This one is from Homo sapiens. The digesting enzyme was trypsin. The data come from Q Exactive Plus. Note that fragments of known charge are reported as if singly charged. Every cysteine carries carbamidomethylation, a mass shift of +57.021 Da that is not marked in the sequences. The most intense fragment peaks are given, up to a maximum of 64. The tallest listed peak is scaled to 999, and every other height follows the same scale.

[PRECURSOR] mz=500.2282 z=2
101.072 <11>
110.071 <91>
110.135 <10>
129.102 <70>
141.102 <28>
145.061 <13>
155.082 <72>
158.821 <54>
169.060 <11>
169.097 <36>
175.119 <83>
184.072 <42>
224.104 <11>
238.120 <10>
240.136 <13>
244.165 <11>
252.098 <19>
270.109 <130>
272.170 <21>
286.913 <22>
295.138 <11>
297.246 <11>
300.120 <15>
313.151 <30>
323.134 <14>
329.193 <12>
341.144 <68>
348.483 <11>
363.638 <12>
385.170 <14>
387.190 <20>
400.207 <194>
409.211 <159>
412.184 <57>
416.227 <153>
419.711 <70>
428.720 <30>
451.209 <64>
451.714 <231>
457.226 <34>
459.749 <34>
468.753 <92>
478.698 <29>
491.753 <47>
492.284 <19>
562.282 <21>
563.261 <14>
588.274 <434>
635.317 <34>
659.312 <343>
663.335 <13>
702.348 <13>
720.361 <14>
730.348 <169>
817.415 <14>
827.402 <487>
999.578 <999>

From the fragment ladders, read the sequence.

Precursor neutral mass is 998.442 Da (m/z 500.2282, charge state 2+).

y ions, from the C-terminus, starting at water plus a proton (19.018):
y1 175.119: +156.101 = R
y2 272.170: +97.051 = P
y3 329.193: +57.023 = G
y4 416.227: +87.034 = S
y6 588.274: +172.047 = a gap that fits D + G (order open)
y7 659.312: +71.038 = A
y8 730.348: +71.036 = A
y9 827.402: +97.054 = P
Last y -> MH+ (whole peptide): 172.05 = a gap that fits D + G (order open)

b ladder (N-terminus first), start = proton (1.007):
b(n) 270.109: +269.102 = a stretch that the mass alone does not identify
b(n) 341.144: +71.035 = A
b(n) 412.184: +71.040 = A

These singly charged ions give only part of the sequence: [gap 172.05]PAA[gap 172.047]SGPR.

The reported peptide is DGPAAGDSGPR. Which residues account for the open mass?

DG weighs 172.048, for the gap of 172.05.
GD weighs 172.048, for the gap of 172.047.
Calculated mass 998.442 Da; observed 998.442 Da.

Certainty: 0.99
Annotation: 175.119 is y1, 272.170 is y2, 329.193 is y3, 416.227 is y4, 588.274 is y6, 659.312 is y7, 730.348 is y8, 827.402 is y9, 270.109 is b3, 341.144 is b4, 412.184 is b5, 252.098 is b3-H2O, 323.134 is b4-H2O, 145.061 is a2, 313.151 is a4, 141.102 is internal-PA-CO, 155.082 is internal-GP, 169.097 is internal-PA, 240.136 is internal-PAA